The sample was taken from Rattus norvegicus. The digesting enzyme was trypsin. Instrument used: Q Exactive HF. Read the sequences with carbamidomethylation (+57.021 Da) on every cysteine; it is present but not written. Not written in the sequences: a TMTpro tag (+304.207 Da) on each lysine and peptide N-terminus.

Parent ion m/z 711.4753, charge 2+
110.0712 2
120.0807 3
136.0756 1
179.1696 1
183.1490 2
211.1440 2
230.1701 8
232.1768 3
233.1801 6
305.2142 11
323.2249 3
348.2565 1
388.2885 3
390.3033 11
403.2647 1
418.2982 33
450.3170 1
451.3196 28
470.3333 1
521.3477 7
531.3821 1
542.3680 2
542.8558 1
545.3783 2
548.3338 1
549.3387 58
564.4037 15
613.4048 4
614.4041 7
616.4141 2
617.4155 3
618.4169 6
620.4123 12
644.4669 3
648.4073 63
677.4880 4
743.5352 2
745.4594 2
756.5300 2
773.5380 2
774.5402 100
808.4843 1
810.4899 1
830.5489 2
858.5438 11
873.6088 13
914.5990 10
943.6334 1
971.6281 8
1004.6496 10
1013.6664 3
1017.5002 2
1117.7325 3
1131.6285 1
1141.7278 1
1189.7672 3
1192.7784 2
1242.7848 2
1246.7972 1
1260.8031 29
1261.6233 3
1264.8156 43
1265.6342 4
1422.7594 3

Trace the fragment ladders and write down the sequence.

Given a precursor m/z of 711.4753 and a charge of 2+, the neutral mass equals 1420.936 Da.

y series | from C-terminus | start H2O + H+ (19.018):
y1 451.3196: +432.3018 = K(+304.21)
y2 564.4037: +113.0841 = L/I
y3 677.4880: +113.0843 = L/I
y4 774.5402: +97.0522 = P
y5 873.6088: +99.0686 = V
y6 1004.6496: +131.0408 = M
Delta (MH+ - last y): 417.29 = L/I with the terminal +304.21

b series read N-terminus first; origin at a proton (1.007):
b1 418.2982: +417.2909 = L/I with the terminal +304.21
b2 549.3387: +131.0405 = M
b3 648.4073: +99.0686 = V
b4 745.4594: +97.0521 = P
b5 858.5438: +113.0844 = L/I
b6 971.6281: +113.0843 = L/I
The gap from the last b ion to the whole peptide (MH+, less water) is 432.30, which corresponds to K(+304.21)

matched_peptide = LMVPLLK; calculated_mass = 1420.934 Da. These steps cannot tell L from I.

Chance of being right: 99%
Peak assignments: int(PL-28) at 183.15, int(PL) at 211.14, tag ion at 305.21, a1 at 390.30, b1 at 418.30, y1 at 451.32, a2 at 521.35, b2 at 549.34, y2 at 564.40, a3 at 620.41, b3 at 648.41, y3 at 677.49, b4 at 745.46, y4-18 at 756.53, y4 at 774.54, a5 at 830.55, b5 at 858.54, y5 at 873.61, a6 at 943.63, b6 at 971.63, y6 at 1004.65